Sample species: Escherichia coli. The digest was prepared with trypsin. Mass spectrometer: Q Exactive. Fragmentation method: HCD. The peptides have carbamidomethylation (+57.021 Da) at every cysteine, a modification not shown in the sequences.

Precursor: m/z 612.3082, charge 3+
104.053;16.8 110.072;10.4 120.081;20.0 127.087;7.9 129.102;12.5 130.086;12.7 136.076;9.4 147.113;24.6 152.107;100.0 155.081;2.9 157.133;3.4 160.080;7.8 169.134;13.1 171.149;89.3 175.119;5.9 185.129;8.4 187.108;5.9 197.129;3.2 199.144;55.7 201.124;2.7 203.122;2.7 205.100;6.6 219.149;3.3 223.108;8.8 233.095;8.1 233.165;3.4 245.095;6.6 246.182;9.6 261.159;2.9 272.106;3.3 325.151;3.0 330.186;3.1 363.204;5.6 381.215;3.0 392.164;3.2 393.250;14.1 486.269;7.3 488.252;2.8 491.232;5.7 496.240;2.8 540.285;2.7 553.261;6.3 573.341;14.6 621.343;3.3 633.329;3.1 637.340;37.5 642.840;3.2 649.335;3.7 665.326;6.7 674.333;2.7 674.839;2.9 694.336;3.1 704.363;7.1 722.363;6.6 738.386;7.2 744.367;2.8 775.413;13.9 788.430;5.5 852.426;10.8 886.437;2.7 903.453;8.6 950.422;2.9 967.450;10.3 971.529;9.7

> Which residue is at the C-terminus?
K, that is, lysine.

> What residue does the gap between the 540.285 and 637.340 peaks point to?
Subtraction gives 97.055, which matches the residue mass of proline (P) (97.053).

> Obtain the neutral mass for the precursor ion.
Take the m/z, subtract 1.00728, multiply what remains by 3, and you get 1833.903 Da.

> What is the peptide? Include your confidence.
VVMTGPSK(cr)DNTPM(ox)FVK [99%]

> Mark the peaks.
104.05: imm(M) | 120.08: imm(F) | 127.09: internal GP-CO | 129.10: y1-H2O | 130.09: y1-NH3 | 147.11: y1 | 155.08: internal GP | 171.15: a2 | 197.13: y3(2+) | 199.14: b2 | 205.10: internal MT-CO | 233.10: internal MT | 245.10: internal PM(ox) | 246.18: y2 | 330.19: b3 | 363.20: internal PSK(cr)-H2O | 381.22: internal PSK(cr) | 392.16: internal PM(ox)F | 393.25: y3 | 488.25: b5 | 491.23: internal PM(ox)FV | 496.24: internal PSK(cr)D | 540.29: y4 | 573.34: y5-CH4SO | 637.34: y5 | 665.33: y11-H2O(2+) | 674.33: y11(2+) | 674.84: y11(2+) 13C | 694.34: y12-NH3(2+) | 738.39: y6 | 744.37: y13-H2O(2+) | 788.43: y7-CH4SO | 852.43: y7 | 903.45: y8-CH4SO | 950.42: y8-NH3 | 967.45: y8

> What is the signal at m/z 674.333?
m/z 674.333 = y11(2+); the last 11 residues (PSKDNTPMFVK), charge 2+.

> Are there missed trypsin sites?
No site was missed.

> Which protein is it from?
Glyceraldehyde-3-phosphate dehydrogenase A (gapA, P0A9B4), residues 117 to 132.